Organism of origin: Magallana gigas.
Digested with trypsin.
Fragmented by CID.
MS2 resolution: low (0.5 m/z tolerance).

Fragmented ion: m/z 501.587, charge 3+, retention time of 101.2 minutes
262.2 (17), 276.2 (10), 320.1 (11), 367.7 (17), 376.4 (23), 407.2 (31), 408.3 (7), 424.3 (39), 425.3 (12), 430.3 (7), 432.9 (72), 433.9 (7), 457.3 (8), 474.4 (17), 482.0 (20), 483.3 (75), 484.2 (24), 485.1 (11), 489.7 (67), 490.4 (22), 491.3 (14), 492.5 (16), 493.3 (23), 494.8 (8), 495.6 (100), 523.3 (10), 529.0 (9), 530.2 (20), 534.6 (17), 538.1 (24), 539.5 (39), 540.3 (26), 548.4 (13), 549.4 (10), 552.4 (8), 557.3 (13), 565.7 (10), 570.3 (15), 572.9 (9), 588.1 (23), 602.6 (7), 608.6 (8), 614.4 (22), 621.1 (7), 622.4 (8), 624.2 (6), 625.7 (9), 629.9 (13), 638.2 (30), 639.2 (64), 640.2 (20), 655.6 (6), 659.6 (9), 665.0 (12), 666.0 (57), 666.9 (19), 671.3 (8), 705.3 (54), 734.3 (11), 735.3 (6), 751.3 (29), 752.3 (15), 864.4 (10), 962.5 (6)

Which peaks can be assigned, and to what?
- 276.2: y2 +TR
- 407.2: y3 +M
- 538.1: y4 +M
- 639.2: y5 +T
- 523.3: b5
- 262.2: b5++
- 638.2: b6 +D
- 751.3: b7 +L
- 864.4: b8 +L
- 432.9: b8++
- 483.3: b9++ +T
- 614.4: b11++ +MM
- 665.0: b12++ +T
- 962.5: y8-H2O
- 474.4: b9-H2O++
- 320.1: b6++ or y5++
- 734.3: y6-H2O or b7-NH3
- 495.6: parent-H2O+++
- 408.3: y3 isotope
- 640.2: y5 isotope

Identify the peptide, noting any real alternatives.
HGQTVDLLTMMTR [99%]

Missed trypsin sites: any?
There are none.